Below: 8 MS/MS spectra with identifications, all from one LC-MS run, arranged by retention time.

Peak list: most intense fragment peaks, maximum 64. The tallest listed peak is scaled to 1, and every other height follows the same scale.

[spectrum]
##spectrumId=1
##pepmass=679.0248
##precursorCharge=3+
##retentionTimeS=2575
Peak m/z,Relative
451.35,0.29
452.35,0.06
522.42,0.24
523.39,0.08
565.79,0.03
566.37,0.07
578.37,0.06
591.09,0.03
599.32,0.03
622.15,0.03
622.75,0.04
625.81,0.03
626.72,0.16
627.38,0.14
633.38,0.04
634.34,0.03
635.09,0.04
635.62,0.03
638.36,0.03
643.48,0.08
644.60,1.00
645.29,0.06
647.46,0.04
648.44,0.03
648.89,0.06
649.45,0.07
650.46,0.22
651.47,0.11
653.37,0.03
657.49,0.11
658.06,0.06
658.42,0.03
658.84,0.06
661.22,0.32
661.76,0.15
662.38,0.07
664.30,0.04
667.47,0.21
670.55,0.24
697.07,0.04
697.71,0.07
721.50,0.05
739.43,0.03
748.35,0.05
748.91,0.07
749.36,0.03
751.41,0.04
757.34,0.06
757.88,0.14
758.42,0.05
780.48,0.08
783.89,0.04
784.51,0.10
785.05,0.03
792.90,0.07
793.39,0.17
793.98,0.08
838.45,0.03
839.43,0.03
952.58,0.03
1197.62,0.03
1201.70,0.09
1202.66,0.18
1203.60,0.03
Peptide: TMGHAGAIVSGSSGTAQAK[TMTpro], probability 0.85
Chemical formula: C78[13C]7H144N24[15N]2O29S
Intensity explained: 20%
Protein match: Succinate--CoA ligase [ADP-forming] subunit alpha (sucD, A0A291QEC2)
What each peak is: 451.35 [y1]; 522.42 [y2]; 650.46 [y3]; 651.47 [y3 13C]; 523.39 [y2 13C]; 792.90 [b18(2+)]; 452.35 [y1 13C]; 721.50 [y4]; 1197.62 [y10]; 739.43 [b8]; 838.45 [b9]

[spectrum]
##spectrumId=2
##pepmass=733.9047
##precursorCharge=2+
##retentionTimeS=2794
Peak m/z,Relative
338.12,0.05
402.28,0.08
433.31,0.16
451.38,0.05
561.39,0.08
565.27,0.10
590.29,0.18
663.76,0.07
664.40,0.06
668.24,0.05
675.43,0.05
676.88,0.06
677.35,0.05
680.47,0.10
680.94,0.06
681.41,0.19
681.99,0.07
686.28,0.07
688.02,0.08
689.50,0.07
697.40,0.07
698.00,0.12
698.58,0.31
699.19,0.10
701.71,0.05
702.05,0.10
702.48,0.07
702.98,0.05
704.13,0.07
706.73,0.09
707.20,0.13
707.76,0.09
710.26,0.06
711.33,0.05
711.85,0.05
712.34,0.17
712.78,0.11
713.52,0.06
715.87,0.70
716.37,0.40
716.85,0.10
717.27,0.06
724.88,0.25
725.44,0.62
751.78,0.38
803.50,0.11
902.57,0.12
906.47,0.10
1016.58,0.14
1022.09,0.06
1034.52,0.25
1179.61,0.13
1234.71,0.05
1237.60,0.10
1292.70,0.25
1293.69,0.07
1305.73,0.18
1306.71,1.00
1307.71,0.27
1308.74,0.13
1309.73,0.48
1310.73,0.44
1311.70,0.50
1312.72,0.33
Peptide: [TMTpro]-QQNQVNYIR, probability 0.99
Chemical formula: C57[13C]7H104N18[15N]2O19
Intensity explained: 18%
What each peak is: 1034.52 [y8]; 1292.70 [b8]; 724.88 [p-18(2+)]; 433.31 [b1]; 1016.58 [b6]; 1179.61 [b7]; 902.57 [b5]; 803.50 [b4]; 906.47 [y7]; 565.27 [y4]; 561.39 [b2]; 1293.69 [b8 13C]; 664.40 [y5]; 675.43 [b3]; 451.38 [y3]

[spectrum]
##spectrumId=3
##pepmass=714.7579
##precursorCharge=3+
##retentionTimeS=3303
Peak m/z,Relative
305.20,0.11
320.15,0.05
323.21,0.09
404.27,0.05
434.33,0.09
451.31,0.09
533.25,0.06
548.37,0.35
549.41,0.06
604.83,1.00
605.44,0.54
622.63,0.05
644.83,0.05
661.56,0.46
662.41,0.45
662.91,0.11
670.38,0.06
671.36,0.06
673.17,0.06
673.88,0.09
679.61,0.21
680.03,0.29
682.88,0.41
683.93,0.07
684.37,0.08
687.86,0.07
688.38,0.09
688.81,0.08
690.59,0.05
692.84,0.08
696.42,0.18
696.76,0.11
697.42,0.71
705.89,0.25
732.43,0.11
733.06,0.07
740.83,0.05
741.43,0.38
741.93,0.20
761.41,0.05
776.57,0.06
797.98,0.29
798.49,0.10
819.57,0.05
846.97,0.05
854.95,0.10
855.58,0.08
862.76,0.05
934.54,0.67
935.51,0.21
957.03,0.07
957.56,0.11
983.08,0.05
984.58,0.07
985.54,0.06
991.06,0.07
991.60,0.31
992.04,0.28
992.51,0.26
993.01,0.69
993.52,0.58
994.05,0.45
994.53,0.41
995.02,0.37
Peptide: [TMTpro]-EVAQSN[Deamidated]K[TMTpro]DLPK[TMTpro], probability 0.98
Chemical formula: C76[13C]21H163N17[15N]6O29
Intensity explained: 34%
Protein match: peptidylprolyl isomerase (KY5_1441c, A0A291Q428)
What each peak is: 604.83 [y5(2+)]; 934.54 [b6]; 661.56 [y3]; 741.43 [b8(2+)]; 548.37 [y2]; 797.98 [b9(2+)]; 705.89 [y7(2+)]; 935.51 [b6 13C]; 732.43 [b4]; 854.95 [y10(2+)]; 434.33 [b1]; 451.31 [y1]; 684.37 [b7(2+)]; 549.41 [y2 13C]; 776.57 [y4]; 533.25 [b2]; 819.57 [b5]

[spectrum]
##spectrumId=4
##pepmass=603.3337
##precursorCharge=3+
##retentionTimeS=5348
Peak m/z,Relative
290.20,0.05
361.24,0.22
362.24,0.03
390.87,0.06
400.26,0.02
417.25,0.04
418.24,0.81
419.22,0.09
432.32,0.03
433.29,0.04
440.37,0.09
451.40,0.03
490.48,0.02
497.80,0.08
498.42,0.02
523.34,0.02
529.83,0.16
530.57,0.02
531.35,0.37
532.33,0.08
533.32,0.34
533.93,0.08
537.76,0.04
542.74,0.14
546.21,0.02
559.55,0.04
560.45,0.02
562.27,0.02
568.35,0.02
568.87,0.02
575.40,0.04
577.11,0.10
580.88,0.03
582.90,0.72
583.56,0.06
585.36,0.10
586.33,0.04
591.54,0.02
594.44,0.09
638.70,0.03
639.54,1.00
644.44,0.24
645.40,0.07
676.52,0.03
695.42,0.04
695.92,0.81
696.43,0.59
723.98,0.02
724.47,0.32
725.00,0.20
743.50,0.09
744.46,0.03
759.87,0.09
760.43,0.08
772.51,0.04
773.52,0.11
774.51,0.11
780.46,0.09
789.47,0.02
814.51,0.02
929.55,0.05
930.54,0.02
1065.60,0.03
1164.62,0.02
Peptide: [TMTpro]-FAAGEVDAVLIGADR, probability 0.99
Chemical formula: C74[13C]7H131N19[15N]2O25
Intensity explained: 70%
Protein match: Methylthioribose-1-phosphate isomerase (mtnA, A0A291Q9K0)
What each peak is: 639.54 [b10(2+)]; 695.92 [b11(2+)]; 418.24 [y4]; 582.90 [b9(2+)]; 531.35 [y5]; 533.32 [b8(2+)]; 724.47 [b12(2+)]; 644.44 [y6]; 361.24 [y3]; 759.87 [b13(2+)]; 419.22 [y4 13C]; 440.37 [b6(2+)]; 594.44 [b3]; 743.50 [y7]; 780.46 [b5]; 532.33 [y5 13C]; 497.80 [b7(2+)]; 645.40 [y6 13C]; 929.55 [y9]; 290.20 [y2]; 744.46 [y7 13C]; 362.24 [y3 13C]; 1065.60 [b8]; 814.51 [y8]; 523.34 [b2]; 400.26 [y4-18]; 1164.62 [b9]; 930.54 [y9 13C]

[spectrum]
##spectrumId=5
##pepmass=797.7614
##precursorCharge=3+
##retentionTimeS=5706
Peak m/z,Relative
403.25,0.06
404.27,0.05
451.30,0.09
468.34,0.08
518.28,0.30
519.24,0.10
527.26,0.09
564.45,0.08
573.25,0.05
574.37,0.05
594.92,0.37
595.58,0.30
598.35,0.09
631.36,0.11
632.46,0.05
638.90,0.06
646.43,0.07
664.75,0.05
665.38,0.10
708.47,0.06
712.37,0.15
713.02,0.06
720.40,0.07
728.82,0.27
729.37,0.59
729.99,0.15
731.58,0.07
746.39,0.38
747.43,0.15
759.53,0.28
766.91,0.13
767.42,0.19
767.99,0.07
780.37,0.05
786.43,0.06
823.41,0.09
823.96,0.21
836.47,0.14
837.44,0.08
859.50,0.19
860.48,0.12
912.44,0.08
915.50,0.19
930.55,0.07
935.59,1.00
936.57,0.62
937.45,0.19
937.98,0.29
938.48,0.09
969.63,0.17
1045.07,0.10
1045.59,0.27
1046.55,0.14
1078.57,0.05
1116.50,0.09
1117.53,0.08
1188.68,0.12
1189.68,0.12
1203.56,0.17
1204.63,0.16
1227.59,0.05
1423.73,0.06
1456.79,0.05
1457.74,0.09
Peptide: [TMTpro]-VVAFDVPGVSADAIDIDVER, probability 0.99
Chemical formula: C100[13C]7H172N24[15N]2O35
Intensity explained: 59%
Protein match: Putative heat shock protein (KY5_7554, A0A291QLZ7)
What each peak is: 935.59 [b6]; 936.57 [b6 13C]; 746.39 [y6]; 594.92 [b9(2+)]; 518.28 [y4]; 937.98 [b16(2+)]; 728.82 [y14(2+)]; 1045.59 [y9]; 859.50 [y7]; 1203.56 [y11]; 1204.63 [y11 13C]; 747.43 [y6 13C]; 836.47 [b5]; 1046.55 [y9 13C]; 766.91 [b13(2+)]; 860.48 [y7 13C]; 1188.68 [b9]; 631.36 [y5]; 519.24 [y4 13C]; 823.41 [b14(2+)]; 1116.50 [y10]; 837.44 [b5 13C]; 468.34 [b6(2+)]; 912.44 [y8-18]; 1117.53 [y10 13C]; 930.55 [y8]; 731.58 [b12(2+)]; 403.25 [y3]; 1456.79 [y14]; 574.37 [b3]; 632.46 [y5 13C]

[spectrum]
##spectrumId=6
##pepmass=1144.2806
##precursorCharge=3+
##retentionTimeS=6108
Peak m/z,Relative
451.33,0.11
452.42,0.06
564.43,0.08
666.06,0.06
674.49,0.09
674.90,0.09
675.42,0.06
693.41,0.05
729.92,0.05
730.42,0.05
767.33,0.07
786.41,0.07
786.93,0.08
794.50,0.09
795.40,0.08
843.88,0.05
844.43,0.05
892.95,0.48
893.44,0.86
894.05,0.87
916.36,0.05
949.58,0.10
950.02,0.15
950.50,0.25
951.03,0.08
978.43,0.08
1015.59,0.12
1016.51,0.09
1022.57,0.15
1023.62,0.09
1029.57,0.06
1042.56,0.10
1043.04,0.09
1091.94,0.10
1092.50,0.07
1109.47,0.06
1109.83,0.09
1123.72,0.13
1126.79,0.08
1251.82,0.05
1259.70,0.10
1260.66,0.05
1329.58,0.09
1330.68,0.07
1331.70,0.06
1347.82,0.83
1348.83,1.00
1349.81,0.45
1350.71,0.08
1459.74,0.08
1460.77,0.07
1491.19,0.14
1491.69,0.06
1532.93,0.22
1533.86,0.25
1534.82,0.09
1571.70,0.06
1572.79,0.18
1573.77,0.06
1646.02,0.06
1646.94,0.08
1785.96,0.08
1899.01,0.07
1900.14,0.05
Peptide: [TMTpro]-FYTEAVN[Deamidated]EAELNVLGQPEVDITELK[TMTpro], probability 0.95
Chemical formula: C142[13C]14H246N30[15N]4O51
Intensity explained: 45%
Protein match: Trigger factor (tig, A0A291Q7S0)
What each peak is: 893.44 [b13(2+)]; 1347.82 [y9]; 1533.86 [y11 13C]; 1532.93 [y11]; 1572.79 [b11]; 1022.57 [y6]; 950.02 [b14(2+)]; 1491.19 [b24(2+)]; 1015.59 [b6]; 451.33 [y1]; 1259.70 [b8]; 1042.56 [b16(2+)]; 674.49 [y9(2+)]; 1023.62 [y6 13C]; 1016.51 [b6 13C]; 794.50 [y4]; 564.43 [y2]; 1459.74 [b10]; 786.93 [b11(2+)]; 1785.96 [b13]; 1460.77 [b10 13C]; 1899.01 [b14]; 1573.77 [b11 13C]; 1646.02 [y12]; 730.42 [b10(2+)]; 843.88 [b12(2+)]; 1900.14 [b14 13C]; 693.41 [y3]; 1260.66 [b8 13C]

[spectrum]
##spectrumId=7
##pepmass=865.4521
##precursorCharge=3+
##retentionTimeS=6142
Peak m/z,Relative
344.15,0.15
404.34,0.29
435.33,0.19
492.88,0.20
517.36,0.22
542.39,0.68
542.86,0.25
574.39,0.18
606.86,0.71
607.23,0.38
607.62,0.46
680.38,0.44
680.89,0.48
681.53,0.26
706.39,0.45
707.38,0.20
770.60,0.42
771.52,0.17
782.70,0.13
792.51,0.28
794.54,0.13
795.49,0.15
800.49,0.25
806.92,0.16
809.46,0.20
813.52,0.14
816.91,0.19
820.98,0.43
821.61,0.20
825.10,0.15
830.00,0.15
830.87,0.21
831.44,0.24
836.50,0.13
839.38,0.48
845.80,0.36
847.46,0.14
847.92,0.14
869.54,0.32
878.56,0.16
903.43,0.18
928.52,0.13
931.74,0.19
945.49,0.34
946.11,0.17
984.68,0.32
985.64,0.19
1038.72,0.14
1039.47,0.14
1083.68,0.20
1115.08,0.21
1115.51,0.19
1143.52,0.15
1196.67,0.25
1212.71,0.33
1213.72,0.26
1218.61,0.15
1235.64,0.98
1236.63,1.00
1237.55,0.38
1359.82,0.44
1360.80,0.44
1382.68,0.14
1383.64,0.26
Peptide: [TMTpro]-VIGPVVDVEFPVDAM[Oxidation]PEIYNA, probability 0.99
Chemical formula: C113[13C]7H185N23[15N]2O36S
Intensity explained: 37%
Protein match: ATP synthase subunit beta (atpD, A0ABY3WJ22)
What each peak is: 1235.64 [y11]; 680.89 [b10(2+)]; 706.39 [y6]; 1359.82 [b10]; 1360.80 [b10 13C]; 770.60 [b5]; 945.49 [b15(2+)]; 1212.71 [b9]; 984.68 [b7]; 869.54 [b6]; 404.34 [b1]; 1213.72 [b9 13C]; 517.36 [b2]; 1083.68 [b8]; 707.38 [y6 13C]; 985.64 [b7 13C]; 574.39 [b3]; 771.52 [b5 13C]; 1218.61 [y11-17]; 1039.47 [y9]; 1382.68 [y12]

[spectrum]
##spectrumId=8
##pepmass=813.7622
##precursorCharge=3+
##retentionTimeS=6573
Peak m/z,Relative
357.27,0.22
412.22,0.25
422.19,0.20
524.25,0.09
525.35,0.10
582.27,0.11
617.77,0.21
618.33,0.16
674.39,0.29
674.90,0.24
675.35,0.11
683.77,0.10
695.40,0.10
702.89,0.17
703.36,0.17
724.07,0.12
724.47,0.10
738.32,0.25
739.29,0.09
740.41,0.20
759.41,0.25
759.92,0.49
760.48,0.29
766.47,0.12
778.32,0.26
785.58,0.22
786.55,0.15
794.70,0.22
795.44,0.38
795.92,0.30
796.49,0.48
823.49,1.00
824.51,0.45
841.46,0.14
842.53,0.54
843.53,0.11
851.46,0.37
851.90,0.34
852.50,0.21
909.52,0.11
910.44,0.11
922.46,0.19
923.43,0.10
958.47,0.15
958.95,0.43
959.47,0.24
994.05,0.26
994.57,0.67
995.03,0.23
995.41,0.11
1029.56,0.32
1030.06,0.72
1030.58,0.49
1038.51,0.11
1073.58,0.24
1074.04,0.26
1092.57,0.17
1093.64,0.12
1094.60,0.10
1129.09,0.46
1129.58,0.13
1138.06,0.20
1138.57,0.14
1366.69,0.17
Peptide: [TMTpro]-QAGYVPGEQIGLALDVAASEF, probability 0.90
Chemical formula: C104[13C]7H172N24[15N]2O35
Intensity explained: 41%
Protein match: Enolase (eno, A0A291Q9C5)
What each peak is: 823.49 [b5]; 1030.06 [b18(2+)]; 842.53 [b14-18(2+)]; 824.51 [b5 13C]; 958.95 [b16(2+)]; 795.44 [b13(2+)]; 851.46 [y8]; 851.90 [b14(2+)]; 674.39 [b10(2+)]; 994.05 [b17(2+)]; 738.32 [y7]; 759.41 [b12(2+)]; 1138.06 [b20(2+)]; 922.46 [y9]; 1092.57 [y11]; 702.89 [b11(2+)]; 1093.64 [y11 13C]; 724.47 [b4]; 923.43 [y9 13C]; 524.25 [y5]; 739.29 [y7 13C]

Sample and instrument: The sample was prepared from Streptomyces formicae. Experimental condition: material: whole-cell biomass; medium: SFM agar; time: 5 days growth. Protease for the digest: trypsin. Mass spectrometer Orbitrap Eclipse, fragmentation CID. Fragment m/z values are accurate only to about 0.5.